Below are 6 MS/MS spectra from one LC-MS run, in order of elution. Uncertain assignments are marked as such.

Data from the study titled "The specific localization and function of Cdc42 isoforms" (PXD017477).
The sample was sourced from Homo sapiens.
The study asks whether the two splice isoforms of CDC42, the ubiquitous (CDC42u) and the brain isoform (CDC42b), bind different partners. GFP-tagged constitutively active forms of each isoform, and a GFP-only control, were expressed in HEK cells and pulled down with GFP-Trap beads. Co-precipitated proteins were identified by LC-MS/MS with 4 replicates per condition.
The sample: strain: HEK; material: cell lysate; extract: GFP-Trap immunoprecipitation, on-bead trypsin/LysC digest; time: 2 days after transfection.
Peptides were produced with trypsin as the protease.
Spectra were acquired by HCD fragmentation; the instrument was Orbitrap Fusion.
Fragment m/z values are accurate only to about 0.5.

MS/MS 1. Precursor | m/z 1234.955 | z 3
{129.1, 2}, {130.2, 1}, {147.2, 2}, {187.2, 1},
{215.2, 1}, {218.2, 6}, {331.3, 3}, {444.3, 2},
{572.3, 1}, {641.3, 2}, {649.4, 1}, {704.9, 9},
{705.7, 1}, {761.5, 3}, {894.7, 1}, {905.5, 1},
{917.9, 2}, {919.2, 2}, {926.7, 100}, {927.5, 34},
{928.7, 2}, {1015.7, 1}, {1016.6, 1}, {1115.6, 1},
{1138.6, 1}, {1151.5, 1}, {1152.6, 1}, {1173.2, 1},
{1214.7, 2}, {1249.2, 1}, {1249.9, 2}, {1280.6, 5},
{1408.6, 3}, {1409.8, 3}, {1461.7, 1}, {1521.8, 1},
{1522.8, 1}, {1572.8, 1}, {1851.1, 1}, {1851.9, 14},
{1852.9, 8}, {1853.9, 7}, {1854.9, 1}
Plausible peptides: {"QEDAEEYLGFILN[Deamidated]GLHEEMLNLKKLLSPSNEK": "40%", "QEDAEEYLGFILNGLHEEMLN[Deamidated]LKKLLSPSNEK": "15%", "another sequence or form": "45%"}
Ion assignments (top candidate): 331.3 -> y6++ | 444.3 -> b4 | 704.9 -> b12++ | 1280.6 -> b22++ | 1408.6 -> b12 | 1409.8 -> b12 isotope

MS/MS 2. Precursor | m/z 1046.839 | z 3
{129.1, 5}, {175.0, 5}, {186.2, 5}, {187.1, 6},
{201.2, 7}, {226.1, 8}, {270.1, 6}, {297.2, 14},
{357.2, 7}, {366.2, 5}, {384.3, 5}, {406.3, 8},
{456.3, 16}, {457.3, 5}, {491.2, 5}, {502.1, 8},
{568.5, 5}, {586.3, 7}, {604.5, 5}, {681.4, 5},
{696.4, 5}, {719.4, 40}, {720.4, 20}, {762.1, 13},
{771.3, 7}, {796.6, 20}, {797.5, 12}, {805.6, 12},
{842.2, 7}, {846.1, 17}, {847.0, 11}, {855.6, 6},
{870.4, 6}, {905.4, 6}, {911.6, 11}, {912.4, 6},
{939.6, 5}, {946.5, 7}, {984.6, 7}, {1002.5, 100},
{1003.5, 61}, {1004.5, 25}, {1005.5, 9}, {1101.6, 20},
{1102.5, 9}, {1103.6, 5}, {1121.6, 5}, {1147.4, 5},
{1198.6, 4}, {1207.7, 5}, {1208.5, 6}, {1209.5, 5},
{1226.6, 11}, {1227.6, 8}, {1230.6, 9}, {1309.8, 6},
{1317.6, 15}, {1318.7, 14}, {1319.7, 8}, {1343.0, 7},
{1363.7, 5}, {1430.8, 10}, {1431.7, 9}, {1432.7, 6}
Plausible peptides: {"VSGPDPKPGSNCSPAQSVLSEVPSVPTN[+0.9840]GMAK": "85%", "another sequence or form": "15%"}
Ion assignments: 129.1 -> y1-H2O | 187.1 -> b2 | 201.2 -> y2-NH3 | 226.1 -> b3-H2O | 406.3 -> y4 | 456.3 -> b5 | 457.3 -> b5 isotope | 502.1 -> y10++ | 681.4 -> b7 | 719.4 -> y7 | 720.4 -> y7 isotope | 762.1 -> b16++ | 796.6 -> b17-H2O++ | 805.6 -> b17++ | 846.1 -> b18-H2O++ | 911.6 -> b19++ | 984.6 -> y10-H2O | 1002.5 -> y10 | 1003.5 -> y10 isotope | 1101.6 -> y11 | 1102.5 -> y11 isotope | 1121.6 -> b12-H2O | 1208.5 -> b13-H2O | 1226.6 -> b13 | 1227.6 -> b13 isotope | 1230.6 -> y12 | 1309.8 -> b27++ | 1317.6 -> y13 | 1318.7 -> y13 isotope | 1430.8 -> y14 | 1431.7 -> y14 isotope

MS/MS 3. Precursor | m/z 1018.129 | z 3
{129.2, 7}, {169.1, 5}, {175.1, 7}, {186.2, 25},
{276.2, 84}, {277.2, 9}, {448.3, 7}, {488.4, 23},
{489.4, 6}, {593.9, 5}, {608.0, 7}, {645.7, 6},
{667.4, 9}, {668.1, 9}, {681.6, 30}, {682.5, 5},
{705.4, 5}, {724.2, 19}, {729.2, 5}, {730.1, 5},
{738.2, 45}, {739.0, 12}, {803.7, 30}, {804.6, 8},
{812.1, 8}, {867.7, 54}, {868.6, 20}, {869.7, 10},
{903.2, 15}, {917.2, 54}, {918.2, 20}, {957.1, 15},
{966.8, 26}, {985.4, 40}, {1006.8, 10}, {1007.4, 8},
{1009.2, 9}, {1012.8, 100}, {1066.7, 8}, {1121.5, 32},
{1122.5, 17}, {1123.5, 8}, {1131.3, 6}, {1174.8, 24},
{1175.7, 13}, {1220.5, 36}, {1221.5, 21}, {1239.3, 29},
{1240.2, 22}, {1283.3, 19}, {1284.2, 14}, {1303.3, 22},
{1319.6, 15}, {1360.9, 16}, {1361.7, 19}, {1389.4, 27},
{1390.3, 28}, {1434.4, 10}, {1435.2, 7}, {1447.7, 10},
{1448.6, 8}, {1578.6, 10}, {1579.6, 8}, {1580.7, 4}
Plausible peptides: {"ANFDKESERHFIMQVVCE[-18.0106]ATQCP[+15.9949]DTR": "40%", "another sequence or form": "60%"}
Ion assignments: 169.1 -> b2-NH3 | 175.1 -> y1 | 186.2 -> b2 | 276.2 -> y2 | 448.3 -> b4 | 608.0 -> b10++ | 681.6 -> b11++ | 705.4 -> b6 | 724.2 -> y13++ | 738.2 -> b12++ | 803.7 -> b13++ | 867.7 -> b14++ | 917.2 -> b15++ | 966.8 -> b16++ | 1009.2 -> b17-H2O++ | 1066.7 -> y18++ | 1121.5 -> y10 | 1122.5 -> y10 isotope | 1131.3 -> y19++ | 1174.8 -> y20++ | 1220.5 -> y11 | 1221.5 -> y11 isotope | 1239.3 -> y21++ | 1303.3 -> y22++ | 1319.6 -> y12 | 1360.9 -> y23++ | 1361.7 -> b11 | 1389.4 -> b24++ | 1434.4 -> y24++ | 1447.7 -> y13 | 1448.6 -> y13 isotope | 1578.6 -> y14 | 1579.6 -> y14 isotope

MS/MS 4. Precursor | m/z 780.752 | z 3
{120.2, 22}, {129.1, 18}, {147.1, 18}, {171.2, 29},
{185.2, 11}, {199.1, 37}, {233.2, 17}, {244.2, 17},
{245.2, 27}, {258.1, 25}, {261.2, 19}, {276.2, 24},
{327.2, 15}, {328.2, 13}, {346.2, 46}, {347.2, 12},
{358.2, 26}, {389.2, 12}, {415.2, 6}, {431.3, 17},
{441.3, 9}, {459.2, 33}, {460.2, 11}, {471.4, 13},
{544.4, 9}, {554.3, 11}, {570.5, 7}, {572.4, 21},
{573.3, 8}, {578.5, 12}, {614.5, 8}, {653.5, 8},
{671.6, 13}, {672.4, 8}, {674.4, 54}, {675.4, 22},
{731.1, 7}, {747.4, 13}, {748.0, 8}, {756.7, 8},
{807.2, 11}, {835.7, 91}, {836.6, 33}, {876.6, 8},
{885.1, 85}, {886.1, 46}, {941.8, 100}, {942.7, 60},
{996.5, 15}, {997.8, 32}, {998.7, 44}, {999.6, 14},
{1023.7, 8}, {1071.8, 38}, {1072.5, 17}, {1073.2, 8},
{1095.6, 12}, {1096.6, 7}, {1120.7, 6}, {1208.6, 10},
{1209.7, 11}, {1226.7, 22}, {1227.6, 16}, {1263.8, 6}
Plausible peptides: {"TPFLLVGTQIDLRD[Dehydrated]DPSTIEK": "40%", "TPFLLVGTQIDLRDD[Dehydrated]PSTIEK": "40%", "TPFLLVGTQID[Dehydrated]LRDDPSTIEK": "5%", "another sequence or form": "15%"}
Ion assignments (top candidate): 120.2 -> immonium F | 129.1 -> y1-H2O | 147.1 -> y1 | 171.2 -> a2 | 199.1 -> b2 | 258.1 -> y2-H2O | 276.2 -> y2 | 346.2 -> b3 | 389.2 -> y3 | 415.2 -> b8++ | 431.3 -> a4 | 441.3 -> b4-H2O | 459.2 -> b4 | 460.2 -> b4 isotope | 544.4 -> a5 | 554.3 -> b5-H2O | 572.4 -> b5 | 573.3 -> b5 isotope | 578.5 -> y10++ | 653.5 -> b6-H2O | 674.4 -> y6 | 675.4 -> y6 isotope | 747.4 -> y20+++ or y13-H2O++ | 756.7 -> y13++ | 807.2 -> y14++ | 835.7 -> y15++ | 885.1 -> y16++ | 941.8 -> y17++ | 997.8 -> y18++ | 1071.8 -> y19++

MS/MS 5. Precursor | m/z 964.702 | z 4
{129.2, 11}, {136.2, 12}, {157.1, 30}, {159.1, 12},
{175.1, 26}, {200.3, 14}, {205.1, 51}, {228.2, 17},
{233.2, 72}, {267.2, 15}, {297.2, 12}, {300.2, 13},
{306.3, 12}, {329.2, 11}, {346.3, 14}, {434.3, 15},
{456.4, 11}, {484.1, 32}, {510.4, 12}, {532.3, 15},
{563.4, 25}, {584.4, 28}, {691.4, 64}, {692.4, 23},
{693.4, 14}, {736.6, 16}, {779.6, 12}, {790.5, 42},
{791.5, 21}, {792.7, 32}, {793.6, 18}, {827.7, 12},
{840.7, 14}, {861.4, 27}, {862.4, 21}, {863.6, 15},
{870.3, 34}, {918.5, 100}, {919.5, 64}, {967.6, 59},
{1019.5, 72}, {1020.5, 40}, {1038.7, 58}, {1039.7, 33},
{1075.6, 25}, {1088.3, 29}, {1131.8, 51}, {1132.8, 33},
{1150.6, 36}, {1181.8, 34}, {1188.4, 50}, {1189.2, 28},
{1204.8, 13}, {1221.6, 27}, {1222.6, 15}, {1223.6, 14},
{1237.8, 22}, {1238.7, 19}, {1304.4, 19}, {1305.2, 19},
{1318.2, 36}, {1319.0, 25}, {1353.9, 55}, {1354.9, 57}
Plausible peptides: {"TMIGEPMNFVHLTHIGSGEMGAGD[Dehydrated]GLAMTGAVQEQMR": "15%", "TMIGEPMNFVHLTHIGS[Dehydrated]GEMGAGDGLAMTGAVQEQMR": "5%", "TMIGEPMNFVHLTHIGSGE[Dehydrated]MGAGDGLAMTGAVQEQMR": "5%", "TMIGEPMNFVHLT[Dehydrated]HIGSGEMGAGDGLAMTGAVQEQMR": "5%", "another sequence or form": "70%"}
Ion assignments (top candidate): 175.1 -> y1 | 205.1 -> a2 | 233.2 -> b2 | 306.3 -> y2 | 346.3 -> b3 or y5++ | 434.3 -> y3 | 510.4 -> y9++ | 532.3 -> b5 | 563.4 -> y4 | 691.4 -> y5 | 692.4 -> y5 isotope | 736.6 -> b13++ | 790.5 -> y6 | 791.5 -> y6 isotope | 861.4 -> y7 | 918.5 -> y8 | 919.5 -> y8 isotope | 967.6 -> y19++ | 1019.5 -> y9 | 1020.5 -> y9 isotope | 1150.6 -> y10 | 1221.6 -> y11 | 1222.6 -> y11 isotope | 1318.2 -> b26++ | 1353.9 -> b27++

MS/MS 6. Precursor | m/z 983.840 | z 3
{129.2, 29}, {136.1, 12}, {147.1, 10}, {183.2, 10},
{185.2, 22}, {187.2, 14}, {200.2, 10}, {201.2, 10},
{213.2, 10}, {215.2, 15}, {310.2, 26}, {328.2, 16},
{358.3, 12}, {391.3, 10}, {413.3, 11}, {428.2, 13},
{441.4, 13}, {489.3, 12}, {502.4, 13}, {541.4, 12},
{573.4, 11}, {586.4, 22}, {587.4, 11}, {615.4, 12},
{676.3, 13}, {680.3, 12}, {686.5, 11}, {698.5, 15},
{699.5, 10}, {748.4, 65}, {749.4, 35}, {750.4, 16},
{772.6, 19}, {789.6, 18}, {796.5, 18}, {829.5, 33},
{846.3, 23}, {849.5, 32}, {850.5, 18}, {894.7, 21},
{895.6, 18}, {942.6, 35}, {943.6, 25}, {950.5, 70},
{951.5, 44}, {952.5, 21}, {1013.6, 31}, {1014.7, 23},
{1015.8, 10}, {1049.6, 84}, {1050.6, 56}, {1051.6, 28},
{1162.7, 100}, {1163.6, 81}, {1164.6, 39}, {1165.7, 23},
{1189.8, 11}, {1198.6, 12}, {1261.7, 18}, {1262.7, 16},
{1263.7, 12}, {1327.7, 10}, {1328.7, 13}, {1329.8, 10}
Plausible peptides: {"LTLLKEM[+15.9949]LAGCGAGT[-18.0106]CQVIVTTPMEMLK": "25%", "LTLLKE[-18.0106]M[+15.9949]LAGCGAGTCQVIVTTPMEMLK": "10%", "another sequence or form": "65%"}
Ion assignments (top candidate): 129.2 -> y1-H2O | 147.1 -> y1 | 187.2 -> a2 | 215.2 -> b2 | 310.2 -> b3-H2O | 328.2 -> b3 | 391.3 -> y3 | 413.3 -> a4 | 441.4 -> b4 | 502.4 -> y4-H2O | 541.4 -> a5 | 698.5 -> b6 | 748.4 -> y6 | 749.4 -> y6 isotope | 849.5 -> y7 | 850.5 -> y7 isotope | 894.7 -> b18++ | 950.5 -> y8 | 951.5 -> y8 isotope | 1049.6 -> y9 | 1050.6 -> y9 isotope | 1162.7 -> y10 | 1163.6 -> y10 isotope | 1261.7 -> y11 | 1262.7 -> y11 isotope